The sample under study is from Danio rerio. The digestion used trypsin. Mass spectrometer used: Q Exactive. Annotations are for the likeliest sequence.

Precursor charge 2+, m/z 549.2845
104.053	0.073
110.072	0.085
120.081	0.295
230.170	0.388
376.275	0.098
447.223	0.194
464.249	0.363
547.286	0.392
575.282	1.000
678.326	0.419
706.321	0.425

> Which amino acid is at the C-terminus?
Residue: phenylalanine (F).

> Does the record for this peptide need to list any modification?
Yes, specifically a TMT 6/10/11-plex tag on the N-terminus and carbamidomethylation on C2.

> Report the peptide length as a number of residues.
The peptide is 7 residues long.

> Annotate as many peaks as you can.
447.223 b2 +(+229.16)-GC(+57.02); 575.282 b3 +Q; 706.321 b4 +M; 547.286 a3; 678.326 a4; 104.053 Imm-M; 120.081 Imm-F; 230.170 intact tag

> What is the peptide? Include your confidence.
(+229.16)-GC(+57.02)QMLLF
Conf.: 85%
Lower-ranked matches: none of these - 15%

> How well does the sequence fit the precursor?
Error in ppm: -6.2 (calculated m/z 549.2879).

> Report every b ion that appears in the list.
b2, b3 and b4.

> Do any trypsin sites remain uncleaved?
No, none.